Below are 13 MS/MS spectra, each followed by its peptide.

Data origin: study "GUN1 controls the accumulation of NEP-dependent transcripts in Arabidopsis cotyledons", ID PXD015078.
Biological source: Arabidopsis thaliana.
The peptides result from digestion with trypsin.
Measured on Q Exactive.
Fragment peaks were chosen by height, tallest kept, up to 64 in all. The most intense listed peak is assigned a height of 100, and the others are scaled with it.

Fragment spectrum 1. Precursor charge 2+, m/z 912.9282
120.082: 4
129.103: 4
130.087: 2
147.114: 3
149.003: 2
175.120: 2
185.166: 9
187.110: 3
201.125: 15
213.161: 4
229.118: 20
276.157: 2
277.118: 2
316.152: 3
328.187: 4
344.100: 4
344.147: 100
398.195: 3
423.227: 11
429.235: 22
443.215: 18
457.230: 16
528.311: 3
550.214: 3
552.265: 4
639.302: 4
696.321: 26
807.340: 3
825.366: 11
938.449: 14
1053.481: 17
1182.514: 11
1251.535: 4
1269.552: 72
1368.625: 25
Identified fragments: [(120.082, "F immonium"), (129.103, "y1-H2O+"), (130.087, "y1-NH3+"), (147.114, "y1+"), (185.166, "int. LV-CO"), (187.110, "int. VS"), (201.125, "a2+"), (213.161, "int. LV"), (229.118, "b2+"), (276.157, "y2+"), (277.118, "int. EF"), (316.152, "a3+"), (328.187, "int. DLV"), (344.147, "b3+"), (423.227, "y3+"), (429.235, "a4+"), (443.215, "int. DDLV"), (457.230, "b4+"), (552.265, "y4+"), (639.302, "y5+"), (696.321, "y6+"), (825.366, "y7+"), (938.449, "y8+"), (1053.481, "y9+"), (1182.514, "y10+"), (1251.535, "y11-H2O+"), (1269.552, "y11+"), (1368.625, "y12+")]
Best match: IDDLVSEDLEGSEFEK [99%]
Mods: none
Cleavages seen: 14 of 15

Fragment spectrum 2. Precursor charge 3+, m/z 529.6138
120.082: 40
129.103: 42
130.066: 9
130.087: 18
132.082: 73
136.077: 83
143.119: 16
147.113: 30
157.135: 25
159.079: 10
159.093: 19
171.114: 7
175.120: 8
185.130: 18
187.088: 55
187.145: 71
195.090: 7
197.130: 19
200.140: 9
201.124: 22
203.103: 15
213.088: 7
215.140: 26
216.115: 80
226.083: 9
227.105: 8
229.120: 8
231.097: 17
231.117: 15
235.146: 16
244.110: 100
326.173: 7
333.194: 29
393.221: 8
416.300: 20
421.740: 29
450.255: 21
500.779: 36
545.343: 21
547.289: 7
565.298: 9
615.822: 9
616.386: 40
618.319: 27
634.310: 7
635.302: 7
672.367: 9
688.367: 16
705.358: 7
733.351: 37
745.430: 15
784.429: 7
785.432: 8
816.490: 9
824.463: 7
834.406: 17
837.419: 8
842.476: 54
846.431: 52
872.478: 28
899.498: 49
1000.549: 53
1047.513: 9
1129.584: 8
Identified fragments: [(129.103, "y1-H2O+"), (130.087, "y1-NH3+"), (147.113, "y1+"), (159.079, "int. TG"), (159.093, "W immonium"), (187.145, "int. LT-CO"), (197.130, "int. LT-H2O"), (200.140, "y3-NH3++"), (203.103, "int. TE-CO"), (213.088, "int. TE-H2O"), (215.140, "int. LT"), (216.115, "a2+"), (227.105, "int. PE"), (231.097, "int. TE"), (244.110, "b2+"), (416.300, "y3+"), (421.740, "y7++"), (450.255, "y8++"), (500.779, "y9++"), (545.343, "y4+"), (565.298, "y10++"), (615.822, "y11++"), (616.386, "y5+"), (672.367, "y12++"), (745.430, "y6+"), (824.463, "y7-H2O+"), (842.476, "y7+"), (899.498, "y8+"), (1000.549, "y9+"), (1129.584, "y10+")]
Best match: GWLTETGPEAELRK [99%]
Mods: none
Cleavages seen: 11 of 13

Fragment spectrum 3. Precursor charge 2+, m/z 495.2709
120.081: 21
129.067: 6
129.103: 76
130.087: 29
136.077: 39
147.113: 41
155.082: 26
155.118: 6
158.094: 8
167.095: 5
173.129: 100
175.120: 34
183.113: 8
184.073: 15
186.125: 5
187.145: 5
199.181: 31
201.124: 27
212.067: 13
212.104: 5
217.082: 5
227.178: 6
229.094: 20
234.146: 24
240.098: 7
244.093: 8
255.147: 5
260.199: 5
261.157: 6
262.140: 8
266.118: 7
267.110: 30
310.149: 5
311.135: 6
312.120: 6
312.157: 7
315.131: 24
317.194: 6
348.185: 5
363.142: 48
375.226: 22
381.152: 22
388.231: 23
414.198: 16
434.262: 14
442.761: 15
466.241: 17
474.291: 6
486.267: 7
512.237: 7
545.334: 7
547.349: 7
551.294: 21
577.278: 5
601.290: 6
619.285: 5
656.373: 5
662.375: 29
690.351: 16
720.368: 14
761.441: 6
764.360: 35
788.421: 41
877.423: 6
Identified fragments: [(129.103, "y1-H2O+"), (130.087, "y1-NH3+"), (147.113, "y1+"), (212.067, "b2-NH3+"), (229.094, "b2+"), (234.146, "y2+"), (310.149, "b3-H2O+"), (311.135, "b3-NH3+"), (434.262, "y4+"), (486.267, "parent-H2O++"), (547.349, "y5+"), (662.375, "y6+"), (761.441, "y7+")]
Best match: NNVDLTVSK [99%]
Mods: none
Cleavages seen: 6 of 8

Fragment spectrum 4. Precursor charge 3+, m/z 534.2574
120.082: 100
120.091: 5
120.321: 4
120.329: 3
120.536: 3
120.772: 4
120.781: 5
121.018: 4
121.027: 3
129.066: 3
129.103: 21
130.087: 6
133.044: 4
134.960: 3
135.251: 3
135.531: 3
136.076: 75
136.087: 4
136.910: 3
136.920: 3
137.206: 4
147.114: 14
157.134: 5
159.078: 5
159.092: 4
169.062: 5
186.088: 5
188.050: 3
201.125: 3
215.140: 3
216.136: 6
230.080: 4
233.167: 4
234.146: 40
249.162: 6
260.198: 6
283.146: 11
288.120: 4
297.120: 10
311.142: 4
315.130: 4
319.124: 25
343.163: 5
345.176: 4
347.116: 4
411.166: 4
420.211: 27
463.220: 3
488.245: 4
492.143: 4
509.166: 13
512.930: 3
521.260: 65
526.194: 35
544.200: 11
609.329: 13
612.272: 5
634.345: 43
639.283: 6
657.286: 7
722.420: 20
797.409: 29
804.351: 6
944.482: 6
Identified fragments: [(120.082, "F immonium"), (129.103, "y1-H2O+"), (130.087, "y1-NH3+"), (136.076, "Y immonium"), (147.114, "y1+"), (159.078, "a2+"), (169.062, "b2-H2O+"), (186.088, "int. GQ"), (215.140, "int. IT"), (216.136, "y2-H2O+"), (230.080, "int. ND"), (234.146, "y2+"), (283.146, "int. FY-CO"), (288.120, "int. TGE"), (297.120, "b3-H2O+"), (311.142, "int. FY"), (315.130, "b3+"), (343.163, "int. NDI"), (345.176, "y3-H2O+"), (411.166, "b4-H2O+"), (420.211, "y4+"), (521.260, "y5+"), (526.194, "b5-H2O+"), (544.200, "b5+"), (634.345, "y6+"), (639.283, "b6-H2O+"), (657.286, "b6+"), (797.409, "y7+"), (804.351, "b7+"), (944.482, "y8+")]
Best match: EGQNDIFYITGESK [99%]
Mods: none
Cleavages seen: 9 of 13

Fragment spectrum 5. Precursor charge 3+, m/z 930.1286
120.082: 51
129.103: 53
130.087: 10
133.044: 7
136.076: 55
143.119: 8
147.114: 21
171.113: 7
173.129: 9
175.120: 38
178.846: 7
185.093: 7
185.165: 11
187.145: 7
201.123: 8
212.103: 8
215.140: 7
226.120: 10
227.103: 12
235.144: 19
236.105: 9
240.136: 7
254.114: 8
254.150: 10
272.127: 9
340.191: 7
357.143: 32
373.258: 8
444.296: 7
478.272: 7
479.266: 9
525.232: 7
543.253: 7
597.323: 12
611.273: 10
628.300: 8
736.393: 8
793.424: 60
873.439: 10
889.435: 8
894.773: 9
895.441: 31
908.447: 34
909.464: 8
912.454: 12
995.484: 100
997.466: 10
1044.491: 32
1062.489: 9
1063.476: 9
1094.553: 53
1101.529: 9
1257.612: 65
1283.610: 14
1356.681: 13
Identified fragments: [(136.076, "Y immonium"), (143.119, "a2+"), (171.113, "b2+"), (173.129, "int. IS-CO"), (175.120, "y1+"), (185.093, "int. SP"), (187.145, "int. TI-CO"), (201.123, "int. IS"), (215.140, "int. TI"), (254.114, "int. SPS-H2O"), (254.150, "b3-H2O+"), (272.127, "int. SPS"), (373.258, "y3+"), (444.296, "y4+"), (597.323, "b6-H2O+"), (736.393, "y6+"), (793.424, "y7+"), (908.447, "y8+"), (995.484, "y9+"), (1044.491, "b11-H2O+"), (1062.489, "b11+"), (1094.553, "y10+"), (1257.612, "y11+"), (1356.681, "y12+")]
Best match: VATETISGDTSPSSVVYVSDGYEAVVR [90%]
Mods: none
Cleavages seen: 12 of 26

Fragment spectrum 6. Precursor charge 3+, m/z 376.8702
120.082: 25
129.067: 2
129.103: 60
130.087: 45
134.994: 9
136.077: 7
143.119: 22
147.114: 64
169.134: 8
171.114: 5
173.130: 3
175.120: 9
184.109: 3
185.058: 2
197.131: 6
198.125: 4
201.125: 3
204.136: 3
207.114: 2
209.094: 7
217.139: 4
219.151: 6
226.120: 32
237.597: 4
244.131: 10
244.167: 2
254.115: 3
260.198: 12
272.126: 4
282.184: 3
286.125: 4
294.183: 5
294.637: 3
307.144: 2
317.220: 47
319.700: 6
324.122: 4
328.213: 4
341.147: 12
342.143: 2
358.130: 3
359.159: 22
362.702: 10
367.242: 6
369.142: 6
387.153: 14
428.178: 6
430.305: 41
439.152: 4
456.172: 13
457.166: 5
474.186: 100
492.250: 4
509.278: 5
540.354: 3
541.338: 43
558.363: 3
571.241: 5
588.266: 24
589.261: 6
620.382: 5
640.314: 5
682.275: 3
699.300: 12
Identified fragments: [(129.103, "y1-H2O+"), (130.087, "y1-NH3+"), (143.119, "int. LG-CO"), (147.114, "y1+"), (171.114, "int. LG"), (226.120, "b2-H2O+"), (237.597, "b4++"), (244.131, "b2+"), (260.198, "y2+"), (286.125, "b5++"), (317.220, "y3+"), (319.700, "y6-NH3++"), (328.213, "y6++"), (341.147, "b3-H2O+"), (359.159, "b3+"), (430.305, "y4+"), (456.172, "b4-H2O+"), (474.186, "b4+"), (541.338, "y5-NH3+"), (558.363, "y5+"), (571.241, "b5+"), (682.275, "b6-NH3+"), (699.300, "b6+")]
Best match: DKDDPQLGIK [99%]
Mods: none
Cleavages seen: 8 of 9

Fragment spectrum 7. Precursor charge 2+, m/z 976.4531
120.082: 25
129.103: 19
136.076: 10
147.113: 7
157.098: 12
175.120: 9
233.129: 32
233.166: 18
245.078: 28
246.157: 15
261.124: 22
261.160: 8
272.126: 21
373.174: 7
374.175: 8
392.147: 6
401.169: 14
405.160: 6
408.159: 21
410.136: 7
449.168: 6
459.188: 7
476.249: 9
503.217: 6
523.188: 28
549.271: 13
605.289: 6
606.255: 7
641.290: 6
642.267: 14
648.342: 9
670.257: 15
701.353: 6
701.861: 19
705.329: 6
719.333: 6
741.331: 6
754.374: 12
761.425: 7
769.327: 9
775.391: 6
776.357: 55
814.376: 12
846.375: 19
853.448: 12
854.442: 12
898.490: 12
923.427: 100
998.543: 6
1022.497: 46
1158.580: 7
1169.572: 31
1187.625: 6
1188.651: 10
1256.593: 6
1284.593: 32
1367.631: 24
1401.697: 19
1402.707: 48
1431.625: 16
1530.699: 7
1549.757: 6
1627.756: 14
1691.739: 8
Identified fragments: [(120.082, "F immonium"), (136.076, "Y immonium"), (175.120, "y1+"), (233.129, "int. PY-CO"), (233.166, "a2+"), (246.157, "y2+"), (261.124, "int. PY"), (261.160, "b2+"), (408.159, "int. PYM(+15.99)"), (476.249, "y4+"), (523.188, "int. PYM(+15.99)D"), (605.289, "y5+"), (670.257, "int. PYM(+15.99)DF"), (719.333, "y6+"), (769.327, "int. PYM(+15.99)DFV"), (776.357, "y7+"), (814.376, "y14-CH4SO++"), (846.375, "y14++"), (923.427, "y8+"), (1022.497, "y9+"), (1169.572, "y10+"), (1284.593, "y11+"), (1367.631, "y12-CH4SO+"), (1431.625, "y12+"), (1530.699, "y13-CH4SO+"), (1627.756, "y14-CH4SO+"), (1691.739, "y14+")]
Best match: FLPYM(+15.99)DFVFGNETEAR [99%]
Mods: oxidation on M5
Cleavages seen: 12 of 15

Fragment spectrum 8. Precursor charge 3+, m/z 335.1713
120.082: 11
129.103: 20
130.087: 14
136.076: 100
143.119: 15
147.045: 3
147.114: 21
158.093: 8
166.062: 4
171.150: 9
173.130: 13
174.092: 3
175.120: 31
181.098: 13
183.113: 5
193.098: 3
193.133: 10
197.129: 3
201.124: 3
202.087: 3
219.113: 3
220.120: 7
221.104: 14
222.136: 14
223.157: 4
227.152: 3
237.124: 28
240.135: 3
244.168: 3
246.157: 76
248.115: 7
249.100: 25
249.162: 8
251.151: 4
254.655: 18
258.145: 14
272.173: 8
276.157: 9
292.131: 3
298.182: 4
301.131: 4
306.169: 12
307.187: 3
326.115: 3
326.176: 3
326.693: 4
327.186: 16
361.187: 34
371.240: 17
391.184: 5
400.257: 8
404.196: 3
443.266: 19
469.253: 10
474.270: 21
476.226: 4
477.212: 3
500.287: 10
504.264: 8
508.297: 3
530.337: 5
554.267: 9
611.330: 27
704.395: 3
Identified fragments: [(136.076, "Y immonium"), (158.093, "y1-NH3+"), (175.120, "y1+"), (181.098, "y3++"), (223.157, "int. HI-CO"), (237.124, "a2+"), (246.157, "y2+"), (251.151, "int. HI"), (292.131, "int. YQ"), (306.169, "y5++"), (361.187, "y3+"), (474.270, "y4+"), (611.330, "y5+")]
Best match: TYQHIDAR [99%]
Mods: none
Cleavages seen: 5 of 7

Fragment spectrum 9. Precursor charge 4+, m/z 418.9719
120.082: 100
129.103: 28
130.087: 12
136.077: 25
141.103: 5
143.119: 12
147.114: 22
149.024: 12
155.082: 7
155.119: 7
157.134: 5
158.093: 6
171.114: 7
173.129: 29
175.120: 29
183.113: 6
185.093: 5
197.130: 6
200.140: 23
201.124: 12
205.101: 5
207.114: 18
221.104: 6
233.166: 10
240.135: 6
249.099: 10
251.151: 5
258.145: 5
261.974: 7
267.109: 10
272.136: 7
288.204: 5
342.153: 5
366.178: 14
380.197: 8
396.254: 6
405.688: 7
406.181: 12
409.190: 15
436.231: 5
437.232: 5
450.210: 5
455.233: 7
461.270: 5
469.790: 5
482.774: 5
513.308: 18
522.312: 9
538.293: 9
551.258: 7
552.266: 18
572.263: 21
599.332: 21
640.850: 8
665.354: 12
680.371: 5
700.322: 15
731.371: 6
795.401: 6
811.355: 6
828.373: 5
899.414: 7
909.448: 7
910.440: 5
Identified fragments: [(120.082, "F immonium"), (158.093, "y1-NH3+"), (175.120, "y1+"), (200.140, "a2+"), (288.204, "y2+"), (396.254, "y6++"), (461.270, "y7-NH3++"), (469.790, "y7++"), (513.308, "y8++"), (522.312, "y4+"), (599.332, "y10++")]
Best match: NITM(+15.99)GDSFIRPHLR [99%]
Mods: oxidation on M4
Cleavages seen: 7 of 13

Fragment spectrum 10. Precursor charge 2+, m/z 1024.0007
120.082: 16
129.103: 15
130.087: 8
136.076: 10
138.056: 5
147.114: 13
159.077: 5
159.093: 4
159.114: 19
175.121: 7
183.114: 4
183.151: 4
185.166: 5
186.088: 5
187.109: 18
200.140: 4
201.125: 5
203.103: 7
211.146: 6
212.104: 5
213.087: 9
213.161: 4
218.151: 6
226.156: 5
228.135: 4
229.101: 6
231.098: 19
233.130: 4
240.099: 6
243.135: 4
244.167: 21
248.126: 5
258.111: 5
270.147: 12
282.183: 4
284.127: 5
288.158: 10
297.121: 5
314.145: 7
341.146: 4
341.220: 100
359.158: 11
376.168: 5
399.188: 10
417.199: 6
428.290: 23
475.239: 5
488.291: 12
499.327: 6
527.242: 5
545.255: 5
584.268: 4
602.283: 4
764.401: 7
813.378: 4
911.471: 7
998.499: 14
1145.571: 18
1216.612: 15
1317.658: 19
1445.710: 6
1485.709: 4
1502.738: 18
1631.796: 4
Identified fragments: [(120.082, "F immonium"), (129.103, "y1-H2O+"), (130.087, "y1-NH3+"), (147.114, "y1+"), (159.114, "a2+"), (183.114, "int. VT-H2O"), (186.088, "int. QG"), (187.109, "b2+"), (201.125, "int. VT"), (203.103, "int. TE-CO"), (213.087, "int. TE-H2O"), (226.156, "y2-H2O+"), (231.098, "int. TE"), (240.099, "int. EQ-H2O"), (244.167, "y2+"), (258.111, "int. EQ"), (270.147, "b3-H2O+"), (288.158, "b3+"), (314.145, "int. QGQ"), (341.146, "int. TEQ-H2O"), (341.220, "y3+"), (359.158, "int. TEQ"), (399.188, "b4-H2O+"), (417.199, "b4+"), (488.291, "y4+"), (527.242, "b5-H2O+"), (545.255, "b5+"), (584.268, "b6-H2O+"), (602.283, "b6+"), (764.401, "y6+"), (813.378, "b8-H2O+"), (911.471, "y7+"), (998.499, "y8+"), (1145.571, "y9+"), (1216.612, "y10+"), (1317.658, "y11+"), (1445.710, "y12+"), (1485.709, "y13-NH3+"), (1502.738, "y13+")]
Best match: SVTEQGQTAFSFEFFPPK [99%]
Mods: none
Cleavages seen: 15 of 17

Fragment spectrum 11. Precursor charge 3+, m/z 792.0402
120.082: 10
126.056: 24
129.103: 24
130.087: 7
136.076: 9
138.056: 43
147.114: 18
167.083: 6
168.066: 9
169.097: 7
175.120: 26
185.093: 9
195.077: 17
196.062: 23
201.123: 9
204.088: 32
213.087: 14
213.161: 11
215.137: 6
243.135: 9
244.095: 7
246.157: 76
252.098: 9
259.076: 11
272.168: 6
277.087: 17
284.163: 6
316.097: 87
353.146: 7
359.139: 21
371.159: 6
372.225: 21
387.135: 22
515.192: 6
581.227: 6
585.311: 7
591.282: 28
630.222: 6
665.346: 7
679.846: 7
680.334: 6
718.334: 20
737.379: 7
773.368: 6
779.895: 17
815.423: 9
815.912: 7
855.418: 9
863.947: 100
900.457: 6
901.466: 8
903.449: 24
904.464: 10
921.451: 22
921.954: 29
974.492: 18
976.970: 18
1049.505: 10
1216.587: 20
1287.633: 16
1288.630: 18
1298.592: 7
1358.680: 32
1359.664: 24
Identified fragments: [(169.097, "int. PA"), (175.120, "y1+"), (201.123, "int. SI"), (213.087, "b2-CH4SO+"), (244.095, "int. QD"), (246.157, "y2+"), (259.076, "b2-H2O+"), (277.087, "b2+"), (316.097, "b3-H2O+"), (371.159, "int. DPAS"), (387.135, "b4-H2O+"), (515.192, "b5-H2O+"), (630.222, "b6-H2O+"), (679.846, "y13++"), (718.334, "y6+"), (779.895, "y15++"), (815.423, "y16++"), (855.418, "y17-NH3++"), (863.947, "y17++"), (903.449, "y8+"), (921.451, "y18++"), (921.954, "y18++ M+1"), (974.492, "y9+"), (976.970, "y19-NH3++"), (1049.505, "y21++"), (1216.587, "y11+"), (1287.633, "y12+"), (1288.630, "y12+ M+1"), (1358.680, "y13+")]
Best match: EM(+15.99)GAQDPASIAANQAGKEEVDAR [99%]
Mods: oxidation on M2
Cleavages seen: 13 of 22

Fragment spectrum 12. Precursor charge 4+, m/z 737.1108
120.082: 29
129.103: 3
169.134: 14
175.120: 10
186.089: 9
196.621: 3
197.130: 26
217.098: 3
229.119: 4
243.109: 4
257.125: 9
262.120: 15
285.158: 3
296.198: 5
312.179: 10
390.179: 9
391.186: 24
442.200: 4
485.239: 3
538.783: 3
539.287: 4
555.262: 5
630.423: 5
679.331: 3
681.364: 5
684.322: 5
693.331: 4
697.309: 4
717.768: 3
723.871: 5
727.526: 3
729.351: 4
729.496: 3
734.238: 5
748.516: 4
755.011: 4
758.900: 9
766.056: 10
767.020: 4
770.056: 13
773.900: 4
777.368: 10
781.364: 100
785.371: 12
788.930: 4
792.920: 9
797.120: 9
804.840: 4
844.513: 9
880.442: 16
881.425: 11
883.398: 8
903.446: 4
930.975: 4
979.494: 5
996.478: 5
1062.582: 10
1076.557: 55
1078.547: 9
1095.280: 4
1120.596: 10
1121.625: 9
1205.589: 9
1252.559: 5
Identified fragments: [(120.082, "F immonium"), (169.134, "int. PV-CO"), (175.120, "y1+"), (186.089, "int. GQ"), (197.130, "int. PV"), (229.119, "int. VE"), (243.109, "int. NQ"), (257.125, "int. AGQ"), (262.120, "b2+"), (285.158, "int. GQV"), (296.198, "int. PVV"), (312.179, "y2+"), (390.179, "b3+"), (391.186, "y6++"), (538.783, "y9++"), (539.287, "y9++ M+1"), (555.262, "y4+"), (684.322, "b11-H2O++"), (693.331, "b11++"), (781.364, "y6+"), (880.442, "y7+"), (979.494, "y8+"), (1076.557, "y9+"), (1205.589, "y10+")]
Best match: FNQPIFHC(+57.02)NNIAGQVEPVVPENEHR [90%]
Mods: carbamidomethylation on C8
Cleavages seen: 11 of 24

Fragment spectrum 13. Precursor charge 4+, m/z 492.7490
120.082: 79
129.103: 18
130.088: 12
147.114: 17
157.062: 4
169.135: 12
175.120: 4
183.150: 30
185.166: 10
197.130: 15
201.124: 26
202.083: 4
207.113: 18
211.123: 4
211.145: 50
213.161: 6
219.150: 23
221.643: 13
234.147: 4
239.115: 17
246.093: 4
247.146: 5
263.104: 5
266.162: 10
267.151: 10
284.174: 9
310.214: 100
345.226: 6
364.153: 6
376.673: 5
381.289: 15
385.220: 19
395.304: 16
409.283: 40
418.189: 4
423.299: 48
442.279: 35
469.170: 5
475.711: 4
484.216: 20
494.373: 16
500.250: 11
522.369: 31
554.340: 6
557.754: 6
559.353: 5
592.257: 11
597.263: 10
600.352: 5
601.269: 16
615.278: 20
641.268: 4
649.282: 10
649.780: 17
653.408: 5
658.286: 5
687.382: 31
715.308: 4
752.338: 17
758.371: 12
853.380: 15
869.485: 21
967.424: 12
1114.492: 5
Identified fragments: [(120.082, "F immonium"), (129.103, "y1-H2O+"), (130.088, "y1-NH3+"), (147.114, "y1+"), (169.135, "a2+"), (183.150, "int. PL-CO"), (185.166, "int. LV-CO"), (197.130, "b2+"), (202.083, "int. NS"), (211.145, "int. PL"), (213.161, "int. LV"), (239.115, "int. TH"), (246.093, "int. MN"), (266.162, "y2-H2O+"), (267.151, "y2-NH3+"), (284.174, "y2+"), (310.214, "b3+"), (376.673, "y6++"), (381.289, "a4+"), (385.220, "y3+"), (409.283, "b4+"), (418.189, "y7-H2O++"), (423.299, "int. PLVL"), (469.170, "int. THDD"), (475.711, "y8-NH3++"), (484.216, "y8++"), (494.373, "a5+"), (500.250, "y4+"), (522.369, "b5+"), (554.340, "int. PLVLM"), (557.754, "y9++"), (592.257, "y10-H2O++"), (597.263, "y5-H2O+"), (601.269, "y10++"), (615.278, "y5+"), (649.282, "y11-H2O++"), (649.780, "y11-NH3++"), (653.408, "b6+"), (658.286, "y11++"), (752.338, "y6+"), (853.380, "y7+"), (967.424, "y8+"), (1114.492, "y9+")]
Best match: VPLVLMNSFNTHDDTHK [99%]
Mods: none
Cleavages seen: 15 of 16